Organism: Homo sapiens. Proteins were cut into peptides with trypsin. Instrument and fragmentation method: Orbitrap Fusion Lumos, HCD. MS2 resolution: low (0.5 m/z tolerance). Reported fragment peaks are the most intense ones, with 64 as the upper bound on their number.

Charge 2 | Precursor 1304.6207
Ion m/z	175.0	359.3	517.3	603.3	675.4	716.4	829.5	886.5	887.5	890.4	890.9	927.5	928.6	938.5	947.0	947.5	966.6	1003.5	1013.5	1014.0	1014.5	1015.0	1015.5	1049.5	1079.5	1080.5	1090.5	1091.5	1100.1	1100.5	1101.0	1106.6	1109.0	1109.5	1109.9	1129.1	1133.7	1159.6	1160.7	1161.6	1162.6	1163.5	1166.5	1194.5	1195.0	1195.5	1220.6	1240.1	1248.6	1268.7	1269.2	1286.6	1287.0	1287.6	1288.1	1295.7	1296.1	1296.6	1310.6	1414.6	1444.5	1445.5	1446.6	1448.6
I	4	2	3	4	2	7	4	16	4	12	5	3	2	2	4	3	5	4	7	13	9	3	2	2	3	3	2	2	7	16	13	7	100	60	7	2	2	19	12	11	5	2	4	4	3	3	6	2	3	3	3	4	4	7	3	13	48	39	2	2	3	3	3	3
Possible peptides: {"(ac)-SFDPNLLHNNGHNGYPNGTSAALR": "confident, 99%"}
Molecular formula: C112H166N36O37 | Monoisotopic mass: 2607.2215 Da | Protein's organism: Homo sapiens
Peak identities:
1109.0  y21²⁺
1296.1  precursor-H2O²⁺
1296.6  precursor-NH3²⁺
886.5  y9
1100.5  y21-H2O²⁺ or y21-NH3²⁺
890.4  y17²⁺
716.4  b6
1106.6  y11
1220.6  y12
966.6  b8
1166.5  a10
175.0  y1
1003.5  y19²⁺
947.0  y18²⁺
603.3  b5
829.5  b7
1194.5  b10
887.5  y9 13C
1080.5  b9
517.3  y5
1049.5  y10
1414.6  y14
938.5  a8
675.4  y7
359.3  y3